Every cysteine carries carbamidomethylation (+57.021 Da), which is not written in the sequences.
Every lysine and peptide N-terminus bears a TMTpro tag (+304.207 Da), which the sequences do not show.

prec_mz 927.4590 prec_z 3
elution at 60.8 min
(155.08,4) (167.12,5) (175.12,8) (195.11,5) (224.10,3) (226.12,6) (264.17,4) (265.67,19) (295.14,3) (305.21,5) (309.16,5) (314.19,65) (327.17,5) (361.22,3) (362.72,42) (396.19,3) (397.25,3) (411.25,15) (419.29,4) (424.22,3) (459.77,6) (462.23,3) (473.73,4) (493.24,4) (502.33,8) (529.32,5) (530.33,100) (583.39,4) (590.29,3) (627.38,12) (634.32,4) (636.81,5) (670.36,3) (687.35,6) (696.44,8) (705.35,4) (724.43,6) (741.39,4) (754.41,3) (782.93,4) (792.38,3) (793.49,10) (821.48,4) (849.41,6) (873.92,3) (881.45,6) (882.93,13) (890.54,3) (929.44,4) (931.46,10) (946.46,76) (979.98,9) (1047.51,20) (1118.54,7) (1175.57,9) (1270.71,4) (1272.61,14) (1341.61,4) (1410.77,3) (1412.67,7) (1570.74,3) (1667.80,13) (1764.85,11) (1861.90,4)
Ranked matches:
- PQPPPPPPSAAS(ph)PGATPGSATASAER (0.90)
Elemental formula: C111[13C]7H188N31[15N]2O42P | Precursor error: +1.8 ppm | Bond coverage: 16 of 25 | Observed mass: 2779.355 Da | Order not shown by the fragments: P1-Q2, P6-A10, A11-S12, T21-A22, S23-E25
Ions assigned: int(PG) (155.08), int(PP-CO) (167.12), y1 (175.12), int(PP) (195.11), int(QP) (226.12), whole tag (305.21), int(PSAA) (327.17), int(PPSAA) (424.22), y4 (462.23), y10^2+ (473.73), a2 (502.33), b2 (530.33), b3 (627.38), y6 (634.32), y14^2+ (636.81), y7-H2O (687.35), a4 (696.44), y7 (705.35), b4 (724.43), y8 (792.38), a5 (793.49), b5 (821.48), y9 (849.41), y20-H3PO4^2+ (882.93), y10-NH3 (929.44), y21-H3PO4^2+ (931.46), y10 (946.46), y22-H3PO4^2+ (979.98), y11 (1047.51), y12 (1118.54), y13 (1175.57), b10 (1270.71), y14 (1272.61), b12-H3PO4 (1410.77), y16-H3PO4 (1412.67), y18-H3PO4 (1570.74), y19-H3PO4 (1667.80), y20-H3PO4 (1764.85), y21-H3PO4 (1861.90)

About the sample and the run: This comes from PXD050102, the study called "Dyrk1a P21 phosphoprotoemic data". Taxonomy: Mus musculus. For digestion, trypsin was used. Tandem mass spectra were obtained on Orbitrap Fusion by means of HCD fragmentation.